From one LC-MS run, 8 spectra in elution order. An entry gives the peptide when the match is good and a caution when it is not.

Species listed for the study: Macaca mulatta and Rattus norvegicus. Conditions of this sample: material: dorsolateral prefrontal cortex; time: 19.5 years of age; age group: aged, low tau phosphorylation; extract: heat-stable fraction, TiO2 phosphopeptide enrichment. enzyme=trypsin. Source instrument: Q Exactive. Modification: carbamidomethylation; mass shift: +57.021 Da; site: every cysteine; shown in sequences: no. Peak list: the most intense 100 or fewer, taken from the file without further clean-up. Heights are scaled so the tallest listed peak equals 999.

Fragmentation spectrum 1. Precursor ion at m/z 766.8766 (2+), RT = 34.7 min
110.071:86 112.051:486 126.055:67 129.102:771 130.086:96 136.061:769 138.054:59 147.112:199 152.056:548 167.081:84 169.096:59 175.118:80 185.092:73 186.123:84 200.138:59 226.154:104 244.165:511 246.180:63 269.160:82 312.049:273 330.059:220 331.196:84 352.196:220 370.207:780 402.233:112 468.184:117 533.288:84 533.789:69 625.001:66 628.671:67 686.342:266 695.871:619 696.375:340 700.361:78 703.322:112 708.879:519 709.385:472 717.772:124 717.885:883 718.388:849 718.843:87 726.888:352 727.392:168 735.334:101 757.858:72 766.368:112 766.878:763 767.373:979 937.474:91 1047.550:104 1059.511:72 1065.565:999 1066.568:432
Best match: KGTT[+79.9663]PPRSPEASPK
Match confidence: 75%
Other contenders: KGT[+79.9663]TPPRSPEASPK (15%)
Marked peaks for the first candidate: [(129.102, "y1-H2O"), (130.086, "y1-NH3"), (147.112, "y1"), (169.096, "b2-NH3"), (186.123, "b2"), (226.154, "y2-H2O"), (244.165, "y2"), (269.160, "b3-H2O"), (331.196, "y3"), (370.207, "b4-H3PO4"), (402.233, "y4"), (468.184, "b4"), (533.288, "y10^2"), (533.789, "y10^2+i"), (717.885, "precursor-H3PO4^2"), (718.388, "precursor-H3PO4^2+i"), (766.878, "precursor^2"), (767.373, "precursor^2+i"), (1047.550, "y10-H2O"), (1065.565, "y10"), (1066.568, "y10+i")]

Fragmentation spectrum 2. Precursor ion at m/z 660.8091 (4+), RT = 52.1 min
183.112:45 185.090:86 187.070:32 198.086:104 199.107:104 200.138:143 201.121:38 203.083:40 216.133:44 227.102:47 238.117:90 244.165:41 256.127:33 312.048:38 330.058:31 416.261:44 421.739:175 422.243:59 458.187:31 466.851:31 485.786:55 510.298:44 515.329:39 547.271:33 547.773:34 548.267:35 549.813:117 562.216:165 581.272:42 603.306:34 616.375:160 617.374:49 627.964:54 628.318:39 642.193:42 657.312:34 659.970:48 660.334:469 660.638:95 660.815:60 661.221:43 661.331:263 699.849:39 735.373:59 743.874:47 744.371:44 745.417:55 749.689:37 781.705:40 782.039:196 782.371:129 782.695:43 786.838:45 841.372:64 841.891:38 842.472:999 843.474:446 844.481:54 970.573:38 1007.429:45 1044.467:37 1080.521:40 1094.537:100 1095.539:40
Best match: KAPSASDS[+79.9663]DSKADSDGAKPETVAVAR
Match confidence: 50%
Other contenders: KAPSASDSDS[+79.9663]KADSDGAKPETVAVAR (15%); KAPS[+79.9663]ASDSDSKADSDGAKPETVAVAR (10%); KAPSAS[+79.9663]DSDSKADSDGAKPETVAVAR (10%); another sequence or form (15%)
Marked peaks for the first candidate: [(183.112, "b2-NH3"), (185.090, "internal-PS"), (187.070, "internal-AD"), (199.107, "internal-PE-CO"), (200.138, "b2"), (201.121, "internal-TV"), (216.133, "internal-SK"), (227.102, "internal-PE"), (238.117, "internal-APS-H2O"), (256.127, "internal-APS"), (416.261, "y4"), (421.739, "y8^2"), (422.243, "y8^2+i"), (458.187, "internal-PSASD"), (485.786, "y9^2"), (515.329, "y5"), (549.813, "y11^2"), (616.375, "y6"), (617.374, "y6+i"), (657.312, "b7"), (699.849, "y14-NH3^2"), (743.874, "y15^2"), (744.371, "y15^2+i"), (745.417, "y7"), (786.838, "b17-H3PO4^2"), (841.372, "b9-H3PO4"), (842.472, "y8"), (843.474, "y8+i"), (844.481, "y8+2i"), (970.573, "y9")]

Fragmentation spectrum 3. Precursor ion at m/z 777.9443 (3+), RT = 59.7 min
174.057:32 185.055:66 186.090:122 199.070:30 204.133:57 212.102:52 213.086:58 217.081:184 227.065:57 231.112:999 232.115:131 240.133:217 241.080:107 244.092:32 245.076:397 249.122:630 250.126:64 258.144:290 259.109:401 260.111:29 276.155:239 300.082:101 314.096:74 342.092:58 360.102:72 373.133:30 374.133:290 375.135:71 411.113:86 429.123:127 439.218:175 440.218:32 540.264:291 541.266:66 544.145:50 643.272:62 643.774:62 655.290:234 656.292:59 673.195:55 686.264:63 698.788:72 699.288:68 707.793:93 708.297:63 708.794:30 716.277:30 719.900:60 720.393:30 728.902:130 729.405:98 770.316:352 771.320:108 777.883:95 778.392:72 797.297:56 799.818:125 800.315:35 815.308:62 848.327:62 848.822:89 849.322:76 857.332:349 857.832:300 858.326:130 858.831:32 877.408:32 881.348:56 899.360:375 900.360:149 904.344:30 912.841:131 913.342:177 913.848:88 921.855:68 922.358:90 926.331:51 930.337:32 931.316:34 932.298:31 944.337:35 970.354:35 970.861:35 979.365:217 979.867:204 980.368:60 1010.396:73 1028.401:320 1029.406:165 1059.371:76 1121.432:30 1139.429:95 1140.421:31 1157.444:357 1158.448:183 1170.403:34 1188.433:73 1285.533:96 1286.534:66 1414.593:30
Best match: EFDEDS[+79.9663]DEKEEEDDTYEK
Match confidence: 99%
Other contenders: none in contention
Marked peaks: [(199.070, "internal-DT-H2O"), (217.081, "internal-DT"), (227.065, "internal-DE-H2O"), (245.076, "internal-DE"), (249.122, "a2"), (250.126, "a2+i"), (258.144, "y2-H2O"), (259.109, "b2-H2O"), (260.111, "b2-H2O+i"), (276.155, "y2"), (342.092, "internal-DED-H2O"), (360.102, "internal-DED"), (374.133, "b3-H2O"), (375.135, "b3-H2O+i"), (439.218, "y3"), (440.218, "y3+i"), (540.264, "y4"), (541.266, "y4+i"), (643.272, "y10^2"), (643.774, "y10^2+i"), (655.290, "y5"), (656.292, "y5+i"), (698.788, "y11-H2O^2"), (699.288, "y11-H2O^2+i"), (707.793, "y11^2"), (708.297, "y11^2+i"), (708.794, "y11^2+2i"), (770.316, "y6"), (771.320, "y6+i"), (799.818, "y13-H3PO4^2"), (800.315, "y13-H3PO4^2+i"), (857.332, "y14-H3PO4^2"), (857.832, "y14-H3PO4^2+i"), (858.326, "y14-H3PO4^2+2i"), (858.831, "y14-H3PO4^2+3i"), (881.348, "y7-H2O"), (899.360, "y7"), (900.360, "y7+i"), (921.855, "y15-H3PO4^2"), (922.358, "y15-H3PO4^2+i"), (979.365, "y16-H3PO4^2"), (979.867, "y16-H3PO4^2+i"), (980.368, "y16-H3PO4^2+2i"), (1010.396, "y8-H2O"), (1028.401, "y8"), (1029.406, "y8+i"), (1139.429, "y9-H2O"), (1157.444, "y9"), (1158.448, "y9+i"), (1285.533, "y10"), (1286.534, "y10+i"), (1414.593, "y11")]

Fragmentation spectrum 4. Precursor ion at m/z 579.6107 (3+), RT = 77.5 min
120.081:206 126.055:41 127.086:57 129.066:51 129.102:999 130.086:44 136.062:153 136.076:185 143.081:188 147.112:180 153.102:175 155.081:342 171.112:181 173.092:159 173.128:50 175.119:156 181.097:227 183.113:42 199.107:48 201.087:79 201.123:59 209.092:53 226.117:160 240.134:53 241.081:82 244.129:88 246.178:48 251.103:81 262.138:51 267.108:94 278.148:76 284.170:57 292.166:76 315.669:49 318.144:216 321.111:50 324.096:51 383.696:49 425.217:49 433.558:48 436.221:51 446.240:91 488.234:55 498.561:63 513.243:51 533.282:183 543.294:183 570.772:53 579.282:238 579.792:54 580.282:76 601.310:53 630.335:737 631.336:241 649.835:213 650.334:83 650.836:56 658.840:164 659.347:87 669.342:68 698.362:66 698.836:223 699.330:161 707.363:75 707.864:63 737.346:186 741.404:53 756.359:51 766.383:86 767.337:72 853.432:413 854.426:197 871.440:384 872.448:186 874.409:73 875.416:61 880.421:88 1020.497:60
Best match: AAT[+79.9663]PPGYKPGSPPNFR
Match confidence: 50%
Other contenders: AATPPGYKPGS[+79.9663]PPNFR (40%)
Marked peaks for the first candidate: [(120.081, "immonium F"), (136.076, "immonium Y"), (143.081, "b2"), (175.119, "y1"), (226.117, "b3-H3PO4"), (315.669, "y5^2"), (318.144, "internal-PGY"), (324.096, "b3"), (436.221, "y8^2"), (446.240, "internal-PGYK"), (533.282, "y4"), (543.294, "internal-PPGYK"), (601.310, "y11-H2O^2"), (630.335, "y5"), (631.336, "y5+i"), (649.835, "y12-H2O^2"), (650.334, "y12-H2O^2+i"), (650.836, "y12-H2O^2+2i"), (658.840, "y12^2"), (659.347, "y12^2+i"), (698.362, "y13-H2O^2"), (707.363, "y13^2"), (707.864, "y13^2+i"), (853.432, "y8-H2O"), (871.440, "y8"), (872.448, "y8+i")]

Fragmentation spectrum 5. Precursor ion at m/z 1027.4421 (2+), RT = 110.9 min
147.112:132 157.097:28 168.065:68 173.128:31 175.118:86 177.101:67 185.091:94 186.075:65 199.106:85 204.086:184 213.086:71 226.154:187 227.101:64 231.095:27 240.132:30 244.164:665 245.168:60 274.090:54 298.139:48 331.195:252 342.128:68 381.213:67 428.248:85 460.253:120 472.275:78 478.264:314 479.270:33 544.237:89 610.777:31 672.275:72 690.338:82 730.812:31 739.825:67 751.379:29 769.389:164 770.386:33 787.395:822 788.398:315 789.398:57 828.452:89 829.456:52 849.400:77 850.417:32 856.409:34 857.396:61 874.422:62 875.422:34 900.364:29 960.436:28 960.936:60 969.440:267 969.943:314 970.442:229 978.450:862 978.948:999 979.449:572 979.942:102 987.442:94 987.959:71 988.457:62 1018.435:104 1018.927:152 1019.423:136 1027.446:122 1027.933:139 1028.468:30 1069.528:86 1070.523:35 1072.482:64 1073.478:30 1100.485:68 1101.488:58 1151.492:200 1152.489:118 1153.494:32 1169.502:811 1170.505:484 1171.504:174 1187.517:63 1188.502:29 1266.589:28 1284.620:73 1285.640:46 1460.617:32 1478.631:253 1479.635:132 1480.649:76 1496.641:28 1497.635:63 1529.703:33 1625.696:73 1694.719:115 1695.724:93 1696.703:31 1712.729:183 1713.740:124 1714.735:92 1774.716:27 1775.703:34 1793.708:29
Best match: EECPRPMSIS[+79.9663]PPDFSPK
Match confidence: 70%
Other contenders: EECPRPMS[+79.9663]ISPPDFSPK (25%)
Marked peaks for the first candidate: [(147.112, "y1"), (157.097, "internal-SP-CO"), (185.091, "internal-SP"), (213.086, "internal-PD"), (226.154, "y2-H2O"), (231.095, "a2"), (244.164, "y2"), (245.168, "y2+i"), (331.195, "y3"), (460.253, "y4-H2O"), (478.264, "y4"), (479.270, "y4+i"), (544.237, "internal-PPDFS"), (672.275, "b5"), (690.338, "y6"), (739.825, "b13-H3PO4^2"), (769.389, "y7-H2O"), (770.386, "y7-H2O+i"), (787.395, "y7"), (788.398, "y7+i"), (789.398, "y7+2i"), (849.400, "y15-H3PO4^2"), (856.409, "y8-H3PO4"), (900.364, "b7"), (978.450, "precursor-H3PO4^2"), (978.948, "precursor-H3PO4^2+i"), (979.449, "precursor-H3PO4^2+2i"), (979.942, "precursor-H3PO4^2+3i"), (1018.435, "precursor-H2O^2"), (1018.927, "precursor-NH3^2"), (1019.423, "precursor-NH3^2+i"), (1072.482, "a9"), (1073.478, "a9+i"), (1100.485, "b9"), (1101.488, "b9+i"), (1169.502, "b10-H3PO4"), (1170.505, "b10-H3PO4+i"), (1171.504, "b10-H3PO4+2i"), (1284.620, "y12-H3PO4"), (1478.631, "b13-H3PO4"), (1479.635, "b13-H3PO4+i"), (1480.649, "b13-H3PO4+2i"), (1625.696, "b14-H3PO4"), (1712.729, "b15-H3PO4"), (1713.740, "b15-H3PO4+i"), (1714.735, "b15-H3PO4+2i")]

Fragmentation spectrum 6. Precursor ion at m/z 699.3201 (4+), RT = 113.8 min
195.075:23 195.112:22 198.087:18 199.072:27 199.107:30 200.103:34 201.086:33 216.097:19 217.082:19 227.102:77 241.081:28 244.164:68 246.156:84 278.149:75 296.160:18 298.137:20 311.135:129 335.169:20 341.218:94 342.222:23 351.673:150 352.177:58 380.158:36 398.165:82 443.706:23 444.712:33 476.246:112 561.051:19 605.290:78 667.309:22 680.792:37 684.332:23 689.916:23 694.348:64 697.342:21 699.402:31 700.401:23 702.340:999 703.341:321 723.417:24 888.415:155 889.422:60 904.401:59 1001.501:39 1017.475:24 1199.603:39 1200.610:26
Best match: EAQSPS[+79.9663]PPHPVSM[+15.9949]GPPTLWPETEAR
Match confidence: 40%
Other contenders: EAQS[+79.9663]PSPPHPVSM[+15.9949]GPPTLWPETEAR (35%); EAQSPSPPHPVS[+79.9663]M[+15.9949]GPPTLWPETEAR (10%)
Marked peaks for the first candidate: [(195.112, "internal-PP"), (198.087, "internal-QS-H2O"), (199.107, "internal-PT"), (200.103, "internal-AQ"), (201.086, "b2"), (216.097, "internal-QS"), (227.102, "internal-PE"), (246.156, "y2"), (278.149, "internal-PPT-H2O"), (296.160, "internal-PPT"), (311.135, "b3-H2O"), (351.673, "y6^2"), (352.177, "y6^2+i"), (398.165, "b4-H2O"), (444.712, "y7^2"), (476.246, "y4"), (605.290, "y5"), (684.332, "y6-H2O"), (702.340, "y6"), (703.341, "y6+i"), (888.415, "y7"), (889.422, "y7+i"), (1001.501, "y8"), (1199.603, "y10"), (1200.610, "y10+i")]

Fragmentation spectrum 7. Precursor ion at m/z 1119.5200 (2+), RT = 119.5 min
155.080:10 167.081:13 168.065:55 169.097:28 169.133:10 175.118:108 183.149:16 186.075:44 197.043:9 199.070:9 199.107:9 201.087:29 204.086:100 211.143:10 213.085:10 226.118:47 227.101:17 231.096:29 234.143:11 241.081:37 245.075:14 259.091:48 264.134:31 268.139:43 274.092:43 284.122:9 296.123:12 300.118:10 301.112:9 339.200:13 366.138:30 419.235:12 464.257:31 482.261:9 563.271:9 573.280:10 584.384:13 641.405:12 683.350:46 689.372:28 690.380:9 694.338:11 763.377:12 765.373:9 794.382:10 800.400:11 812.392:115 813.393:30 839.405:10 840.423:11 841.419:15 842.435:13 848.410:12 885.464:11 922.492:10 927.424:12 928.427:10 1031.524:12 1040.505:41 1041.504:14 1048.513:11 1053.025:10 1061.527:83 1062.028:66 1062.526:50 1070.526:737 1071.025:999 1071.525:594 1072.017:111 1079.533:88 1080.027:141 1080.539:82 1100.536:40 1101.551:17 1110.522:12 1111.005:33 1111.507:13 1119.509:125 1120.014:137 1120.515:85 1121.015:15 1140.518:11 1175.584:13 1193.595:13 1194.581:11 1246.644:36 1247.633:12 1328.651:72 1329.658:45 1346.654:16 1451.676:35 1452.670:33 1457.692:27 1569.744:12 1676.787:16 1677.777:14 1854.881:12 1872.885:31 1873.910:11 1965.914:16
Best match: [-17.0265]-QRPVPQPSSAS[+79.9663]LDEYTLMR
Match confidence: 90%
Other contenders: none in contention
Marked peaks: [(175.118, "y1"), (226.118, "internal-PQ"), (245.075, "internal-DE"), (268.139, "b2"), (464.257, "b4"), (683.350, "y5"), (689.372, "b6"), (690.380, "b6+i"), (794.382, "y6-H2O"), (812.392, "y6"), (813.393, "y6+i"), (927.424, "y7"), (928.427, "y7+i"), (1031.524, "b10"), (1040.505, "y8"), (1041.504, "y8+i"), (1070.526, "precursor-H3PO4^2"), (1071.025, "precursor-H3PO4^2+i"), (1071.525, "precursor-H3PO4^2+2i"), (1100.536, "b11-H3PO4"), (1111.005, "precursor-NH3^2"), (1111.507, "precursor-NH3^2+i"), (1119.509, "precursor^2"), (1120.014, "precursor^2+i"), (1120.515, "precursor^2+2i"), (1121.015, "precursor^2+3i"), (1328.651, "b13-H3PO4"), (1329.658, "b13-H3PO4+i"), (1451.676, "y13-H3PO4"), (1452.670, "y13-H3PO4+i"), (1457.692, "b14-H3PO4"), (1676.787, "y15-H3PO4"), (1677.777, "y15-H3PO4+i"), (1965.914, "b18-H3PO4")]

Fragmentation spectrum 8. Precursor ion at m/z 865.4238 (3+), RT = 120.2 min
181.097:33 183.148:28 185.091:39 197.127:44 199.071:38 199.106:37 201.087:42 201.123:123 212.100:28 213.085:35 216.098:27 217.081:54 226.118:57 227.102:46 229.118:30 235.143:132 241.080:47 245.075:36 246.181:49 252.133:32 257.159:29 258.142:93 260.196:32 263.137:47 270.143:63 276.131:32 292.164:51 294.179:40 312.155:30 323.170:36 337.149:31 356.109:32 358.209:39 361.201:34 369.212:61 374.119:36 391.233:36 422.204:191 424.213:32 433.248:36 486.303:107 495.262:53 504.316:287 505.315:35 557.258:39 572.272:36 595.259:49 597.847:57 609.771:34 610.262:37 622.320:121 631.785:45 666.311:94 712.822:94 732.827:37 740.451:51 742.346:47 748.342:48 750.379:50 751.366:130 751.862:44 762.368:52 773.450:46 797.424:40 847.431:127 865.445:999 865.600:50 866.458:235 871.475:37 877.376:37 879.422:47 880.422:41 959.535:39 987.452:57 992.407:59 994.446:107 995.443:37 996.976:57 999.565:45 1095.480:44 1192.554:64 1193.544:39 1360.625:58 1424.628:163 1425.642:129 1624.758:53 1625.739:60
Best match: VYKLPTAVSLYS[+79.9663]PTDEQSIM[+15.9949]QK
Match confidence: 98%
Other contenders: none in contention
Marked peaks: [(235.143, "a2"), (252.133, "internal-PTA-H2O"), (257.159, "y2-H2O"), (258.142, "y2-NH3"), (263.137, "b2"), (270.143, "internal-PTA"), (358.209, "y3-CH4SO"), (369.212, "internal-PTAV"), (391.233, "b3"), (422.204, "y3"), (486.303, "b4-H2O"), (504.316, "b4"), (505.315, "b4+i"), (622.320, "y5"), (712.822, "y12-H3PO4^2"), (750.379, "y6"), (773.450, "b7"), (879.422, "y7"), (880.422, "y7+i"), (994.446, "y8"), (995.443, "y8+i"), (996.976, "y18-H3PO4^2"), (1192.554, "y10"), (1424.628, "y12-H3PO4"), (1425.642, "y12-H3PO4+i"), (1624.758, "y14-H3PO4")]